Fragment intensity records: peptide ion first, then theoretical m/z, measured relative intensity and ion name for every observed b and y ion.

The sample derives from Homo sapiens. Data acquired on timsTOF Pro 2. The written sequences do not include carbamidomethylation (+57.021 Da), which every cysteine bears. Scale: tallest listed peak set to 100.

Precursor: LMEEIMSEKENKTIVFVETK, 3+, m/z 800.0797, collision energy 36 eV
245.132 | 21 (b2)
248.160 | 49 (y2)
374.174 | 66 (b3)
377.203 | 26 (y3)
476.271 | 18 (y4)
503.217 | 36 (b4)
589.843 | 100 (y10^2)
616.301 | 22 (b5)
623.340 | 21 (y5)
718.411 | 43 (y12^2)
722.408 | 9 (y6)
782.373 | 17 (b13^2)
782.933 | 47 (y13^2)
826.449 | 50 (y14^2)
835.492 | 90 (y7)
838.915 | 46 (b14^2)
888.450 | 9 (b15^2)
891.969 | 22 (y15^2)
936.540 | 29 (y8)
948.511 | 51 (y16^2)
1013.032 | 44 (y17^2)
1064.635 | 9 (y9)
1076.039 | 41 (b18^2)
1077.554 | 48 (y18^2)
1143.074 | 30 (y19^2)
1178.678 | 9 (y10)
1220.554 | 9 (b10)
1334.597 | 19 (b11)
1462.692 | 9 (b12)

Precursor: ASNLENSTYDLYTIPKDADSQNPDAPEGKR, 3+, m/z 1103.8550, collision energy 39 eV
273.119 | 80 (b3)
360.235 | 100 (y3)
515.246 | 16 (b5)
599.794 | 64 (y11^2)
629.289 | 16 (b6)
657.368 | 38 (y6)
869.448 | 36 (y8)
919.456 | 38 (y17^2)
969.979 | 20 (y18^2)
1051.511 | 41 (y19^2)
1095.459 | 42 (b10)
1108.053 | 34 (y20^2)
1208.543 | 16 (b11)
1247.098 | 38 (y22^2)
1313.608 | 58 (y12)
1341.138 | 16 (y24^2)
1362.617 | 17 (b25^2)
1398.160 | 17 (y25^2)
1462.681 | 70 (y26^2)

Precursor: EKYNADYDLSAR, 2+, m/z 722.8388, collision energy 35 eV
333.188 | 70 (y3)
421.208 | 66 (b3)
446.272 | 51 (y4)
535.251 | 42 (b4)
561.299 | 36 (y5)
724.362 | 68 (y6)
839.389 | 100 (y7)
910.427 | 11 (y8)
1024.469 | 50 (y9)
1187.533 | 65 (y10)

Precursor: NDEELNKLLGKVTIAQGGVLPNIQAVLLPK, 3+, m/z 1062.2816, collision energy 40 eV
244.166 | 35 (y2)
357.250 | 27 (y3)
470.334 | 32 (y4)
601.246 | 12 (b5)
709.940 | 27 (y14^2)
773.969 | 34 (y15^2)
809.488 | 31 (y16^2)
912.497 | 27 (b17^2)
990.542 | 34 (b19^2)
1047.084 | 100 (b20^2)
1069.552 | 80 (b9)
1092.678 | 80 (y10)
1115.188 | 32 (y22^2)
1205.762 | 27 (y11)
1209.174 | 14 (b23^2)
1304.830 | 14 (y12)
1308.721 | 12 (b25^2)
1353.737 | 58 (b12)
1361.851 | 15 (y13)
1471.340 | 31 (b28^2)
1617.969 | 25 (y16)

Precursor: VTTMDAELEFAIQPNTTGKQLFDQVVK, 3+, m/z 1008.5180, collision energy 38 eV
302.171 | 33 (b3)
433.212 | 9 (b4)
473.308 | 38 (y4)
548.238 | 8 (b5)
581.335 | 15 (y10^2)
619.276 | 8 (b6)
748.318 | 34 (b7)
787.930 | 30 (y14^2)
851.960 | 24 (y15^2)
861.402 | 20 (b8)
908.502 | 55 (y16^2)
944.020 | 18 (y17^2)
990.445 | 24 (b9)
1017.555 | 34 (y18^2)
1082.076 | 79 (y19^2)
1137.513 | 9 (b10)
1138.618 | 100 (y20^2)
1161.663 | 34 (y10)
1203.139 | 22 (y21^2)
1208.550 | 19 (b11)
1238.658 | 40 (y22^2)
1262.710 | 8 (y11)
1296.171 | 46 (y23^2)
1321.634 | 40 (b12)
1361.691 | 8 (y24^2)
1412.215 | 15 (y25^2)
1574.854 | 19 (y14)

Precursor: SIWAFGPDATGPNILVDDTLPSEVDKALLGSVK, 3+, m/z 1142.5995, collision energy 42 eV
387.203 | 100 (b3)
458.240 | 63 (b4)
605.308 | 39 (b5)
662.330 | 74 (b6)
815.535 | 11 (y8)
893.975 | 29 (y17^2)
1000.052 | 26 (y19^2)
1046.494 | 41 (b10)
1190.652 | 57 (y23^2)
1241.176 | 30 (y24^2)
1276.695 | 63 (y25^2)
1382.734 | 24 (y27^2)
1405.698 | 13 (b27^2)
1411.245 | 48 (y28^2)
1484.779 | 24 (y29^2)
1520.298 | 28 (y30^2)

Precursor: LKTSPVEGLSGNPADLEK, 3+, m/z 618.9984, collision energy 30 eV
336.682 | 80 (y6^2)
389.239 | 20 (y3)
504.266 | 15 (y4)
506.787 | 100 (b10^2)
672.356 | 99 (y6)
713.365 | 35 (y14^2)
786.399 | 30 (y7)
812.451 | 39 (b8)
843.421 | 14 (y8)
925.535 | 14 (b9)
930.453 | 31 (y9)
1100.558 | 31 (y11)
1183.632 | 24 (b12)
1229.601 | 44 (y12)

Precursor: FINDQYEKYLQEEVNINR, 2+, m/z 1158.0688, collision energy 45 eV
516.289 | 27 (y4)
1001.501 | 25 (y8)
1201.552 | 27 (b9)
1314.636 | 67 (b10)
1405.743 | 25 (y11)
1697.849 | 100 (y13)

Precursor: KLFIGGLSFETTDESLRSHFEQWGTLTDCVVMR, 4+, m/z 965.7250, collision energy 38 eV
306.159 | 66 (y2)
405.228 | 16 (y3)
669.321 | 100 (y11^2)
880.402 | 16 (y7)
1133.579 | 40 (b20^2)
1151.555 | 16 (y10)
1198.100 | 32 (b21^2)
1465.693 | 38 (y12)
1679.777 | 34 (y29^2)